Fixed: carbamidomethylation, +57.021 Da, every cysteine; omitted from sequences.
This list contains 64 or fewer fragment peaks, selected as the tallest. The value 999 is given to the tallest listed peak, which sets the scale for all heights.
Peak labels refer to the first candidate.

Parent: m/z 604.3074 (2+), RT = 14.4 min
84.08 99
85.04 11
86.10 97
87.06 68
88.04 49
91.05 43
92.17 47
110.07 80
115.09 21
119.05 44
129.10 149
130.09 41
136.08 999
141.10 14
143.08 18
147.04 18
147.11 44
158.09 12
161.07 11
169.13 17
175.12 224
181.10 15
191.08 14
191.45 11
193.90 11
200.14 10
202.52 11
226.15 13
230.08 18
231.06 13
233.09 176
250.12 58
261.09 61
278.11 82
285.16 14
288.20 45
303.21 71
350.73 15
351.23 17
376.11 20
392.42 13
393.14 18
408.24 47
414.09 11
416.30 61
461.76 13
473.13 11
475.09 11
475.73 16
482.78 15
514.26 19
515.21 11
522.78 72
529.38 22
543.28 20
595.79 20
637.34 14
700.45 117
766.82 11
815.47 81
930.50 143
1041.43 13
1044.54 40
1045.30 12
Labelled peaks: 84.08 -> Imm-K-NH3, 86.10 -> Imm-L/I, 87.06 -> Imm-N, 88.04 -> Imm-D, 136.08 -> Imm-Y, 158.09 -> y1-NH3+, 175.12 -> y1+, 230.08 -> internal ND, 231.06 -> internal DD, 250.12 -> a2+, 261.09 -> b2-NH3+, 278.11 -> b2+, 285.16 -> internal GNL, 303.21 -> y2+, 350.73 -> y6++, 376.11 -> b3-NH3+, 393.14 -> b3+, 408.24 -> y7++, 416.30 -> y3+, 514.26 -> y9-NH3++, 522.78 -> y9++, 529.38 -> y4+, 595.79 -> precursor-NH3++, 700.45 -> y6+, 815.47 -> y7+, 930.50 -> y8+, 1044.54 -> y9+
Proposed sequence: YNDDGNLIKR [confident, 99%]
Molecular formula: C51H82N16O18 | Precursor mass error: +0.8 ppm | Explained intensity: 71% | Bond coverage: 8 of 9 | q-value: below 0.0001 | From protein: Exported protein (VSAL_II0969, B6ESN2) | Order not fixed by the main ion series: G5-N6

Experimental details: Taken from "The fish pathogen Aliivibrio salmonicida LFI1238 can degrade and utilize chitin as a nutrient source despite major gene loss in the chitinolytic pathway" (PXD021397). Sampled organism(s): Aliivibrio salmonicida LFI1238. Experimental condition: strain: LFI1238; medium: minimal medium with 1% beta-chitin as sole carbon source; time: mid-exponential phase. Digested with trypsin. Fragmentation was carried out by HCD, with Q Exactive as the instrument.